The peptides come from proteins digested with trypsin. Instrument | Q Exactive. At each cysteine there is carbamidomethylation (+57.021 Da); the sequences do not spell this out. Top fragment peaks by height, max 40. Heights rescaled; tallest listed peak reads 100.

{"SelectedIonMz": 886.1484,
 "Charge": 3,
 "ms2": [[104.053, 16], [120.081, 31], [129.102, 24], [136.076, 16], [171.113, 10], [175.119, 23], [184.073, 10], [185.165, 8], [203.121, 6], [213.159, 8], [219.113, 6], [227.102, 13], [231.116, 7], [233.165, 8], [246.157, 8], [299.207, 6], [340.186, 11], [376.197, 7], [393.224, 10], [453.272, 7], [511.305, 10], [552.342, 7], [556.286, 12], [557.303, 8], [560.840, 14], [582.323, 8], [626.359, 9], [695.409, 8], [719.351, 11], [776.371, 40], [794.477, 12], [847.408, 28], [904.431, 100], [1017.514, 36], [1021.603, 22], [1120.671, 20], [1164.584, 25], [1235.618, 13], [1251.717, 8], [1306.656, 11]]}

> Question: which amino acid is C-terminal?
Arginine, symbol R.

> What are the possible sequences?
  KNPEILVLGGVMVAAFIGAGYYFAR (0.99)

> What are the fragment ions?
104.05	immonium M
120.08	immonium F
136.08	immonium Y
171.11	LG internal
175.12	y1
185.17	LV-CO internal
203.12	VM-CO internal
213.16	LV internal
219.11	AF internal
227.10	PE internal
231.12	VM internal
246.16	y2
340.19	PEI internal
376.20	y3-NH3
393.22	y3
453.27	PEIL internal
511.31	b10 2+
552.34	PEILV internal
556.29	y4
560.84	b11 2+
582.32	b5
626.36	b12 2+
695.41	b6
719.35	y5
776.37	y6
794.48	b7
847.41	y7
904.43	y8
1017.51	y9
1021.60	b10
1120.67	b11
1164.58	y10
1235.62	y11
1251.72	b12
1306.66	y12